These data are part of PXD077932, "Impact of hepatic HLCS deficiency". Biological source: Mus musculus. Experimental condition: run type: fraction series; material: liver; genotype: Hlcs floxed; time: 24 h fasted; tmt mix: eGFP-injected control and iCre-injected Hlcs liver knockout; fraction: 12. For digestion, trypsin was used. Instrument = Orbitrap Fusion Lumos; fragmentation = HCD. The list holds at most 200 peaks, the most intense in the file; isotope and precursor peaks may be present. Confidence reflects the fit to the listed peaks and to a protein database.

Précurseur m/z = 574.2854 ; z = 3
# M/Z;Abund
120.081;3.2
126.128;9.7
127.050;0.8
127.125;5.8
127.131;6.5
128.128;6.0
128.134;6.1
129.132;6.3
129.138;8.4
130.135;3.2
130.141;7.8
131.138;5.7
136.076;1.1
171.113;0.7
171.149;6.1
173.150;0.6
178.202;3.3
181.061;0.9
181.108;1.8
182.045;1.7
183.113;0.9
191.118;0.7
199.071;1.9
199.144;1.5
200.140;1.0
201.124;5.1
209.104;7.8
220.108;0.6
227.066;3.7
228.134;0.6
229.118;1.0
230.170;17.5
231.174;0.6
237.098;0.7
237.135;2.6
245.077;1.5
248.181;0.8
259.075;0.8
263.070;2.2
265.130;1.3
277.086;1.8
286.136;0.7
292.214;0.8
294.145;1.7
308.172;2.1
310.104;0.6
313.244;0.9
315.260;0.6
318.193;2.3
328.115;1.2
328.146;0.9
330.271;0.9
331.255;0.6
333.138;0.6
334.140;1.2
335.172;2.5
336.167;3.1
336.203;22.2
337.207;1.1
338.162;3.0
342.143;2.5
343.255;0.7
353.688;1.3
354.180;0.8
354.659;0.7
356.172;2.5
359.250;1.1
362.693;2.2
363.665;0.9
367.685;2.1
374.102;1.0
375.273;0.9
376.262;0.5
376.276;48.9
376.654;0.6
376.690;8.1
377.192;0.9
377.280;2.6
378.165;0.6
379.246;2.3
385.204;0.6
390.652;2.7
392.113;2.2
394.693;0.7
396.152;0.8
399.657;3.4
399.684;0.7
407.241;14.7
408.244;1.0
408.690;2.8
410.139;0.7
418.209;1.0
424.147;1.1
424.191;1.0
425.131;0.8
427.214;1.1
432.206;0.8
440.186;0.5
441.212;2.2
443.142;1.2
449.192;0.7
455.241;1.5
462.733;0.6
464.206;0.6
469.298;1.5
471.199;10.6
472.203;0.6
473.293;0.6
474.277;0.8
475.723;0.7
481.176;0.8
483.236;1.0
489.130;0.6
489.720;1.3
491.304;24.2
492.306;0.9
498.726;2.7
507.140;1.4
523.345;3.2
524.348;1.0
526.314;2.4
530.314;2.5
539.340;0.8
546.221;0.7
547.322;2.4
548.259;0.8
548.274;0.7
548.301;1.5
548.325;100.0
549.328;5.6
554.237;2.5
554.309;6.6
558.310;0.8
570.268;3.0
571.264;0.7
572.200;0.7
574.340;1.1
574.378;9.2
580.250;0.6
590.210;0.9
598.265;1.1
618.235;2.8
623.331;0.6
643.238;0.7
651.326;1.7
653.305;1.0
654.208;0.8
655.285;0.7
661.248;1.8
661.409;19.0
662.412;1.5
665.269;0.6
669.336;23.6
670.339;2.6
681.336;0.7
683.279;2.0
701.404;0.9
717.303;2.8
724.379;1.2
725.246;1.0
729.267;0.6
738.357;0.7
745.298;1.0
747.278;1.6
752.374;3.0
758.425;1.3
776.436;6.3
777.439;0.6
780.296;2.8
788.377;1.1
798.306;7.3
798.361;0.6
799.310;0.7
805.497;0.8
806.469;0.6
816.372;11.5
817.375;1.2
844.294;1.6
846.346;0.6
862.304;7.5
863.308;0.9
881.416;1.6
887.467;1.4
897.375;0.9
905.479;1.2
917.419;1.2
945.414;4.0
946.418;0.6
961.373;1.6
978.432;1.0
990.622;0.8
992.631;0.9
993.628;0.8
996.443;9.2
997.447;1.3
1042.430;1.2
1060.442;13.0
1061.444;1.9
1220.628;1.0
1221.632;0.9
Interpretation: VVHAFDM(ox)EDLGDK(tmt)
Est. probability: 0.99
Theoretical neutral mass: 1719.8341 Da; Error: +0.2 ppm; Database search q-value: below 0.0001; Order taken from the database: none
Ions assigned: y3 at 548.325, y1 at 376.276, y2 at 491.304, b6 at 669.336, b3 at 336.203, y4 at 661.409, cleaved tag at 230.170, b4 at 407.241, b9 at 1060.442, b7 at 816.372, HAFD internal at 471.199, reporter at 126.128, b9-CH4SO at 996.443, reporter at 129.138, reporter at 130.141, HA internal at 209.104, b5 at 554.309, reporter at 127.131, y5 at 776.436, reporter at 129.132, reporter at 128.134, a2 at 171.149, reporter at 128.128, reporter at 127.125, reporter at 131.138, y3 13C at 549.328, DL-CO internal at 201.124, b8 at 945.414, ED-H2O internal at 227.066, reporter at 130.135, imm(F) at 120.081, b7-CH4SO at 752.374, b7++ at 408.690, VH internal at 237.135, b6 13C at 670.339, HAF internal at 356.172, y3-H2O at 530.314, b6++ at 335.172, a5 at 526.314, a4 at 379.246, b3-H2O at 318.193, DM(ox) internal at 263.070, DM(ox)E internal at 392.113, VHA internal at 308.172, b9 13C at 1061.444, HA-CO internal at 181.108, M(ox)E internal at 277.086, b6-H2O at 651.326, b8-CH4SO at 881.416, VHAF internal at 455.241, y4 13C at 662.412, ED internal at 245.077, b2 at 199.144, DM(ox)ED internal at 507.140, y6-H2O at 887.467, b9-CH4SO 13C at 997.447, y5-H2O at 758.425, a8 at 917.419, b9-H2O at 1042.430, y6 at 905.479, AFD internal at 334.140, b7 13C at 817.375, a7 at 788.377, b3 13C at 337.207, y1-NH3 at 359.250, b4 13C at 408.244, DM(ox)E-H2O internal at 374.102, DL internal at 229.118, y2 13C at 492.306, y2-NH3 at 474.277, M(ox)E-H2O internal at 259.075, AFDM(ox) internal at 481.176, b7-H2O++ at 399.684, LG internal at 171.113, FDM(ox) internal at 410.139, HAFD internal 13C at 472.203, y2-H2O at 473.293, y5 13C at 777.439, b8 13C at 946.418, b7-H2O at 798.361, cleaved tag 13C at 231.174, b8-H2O++ at 464.206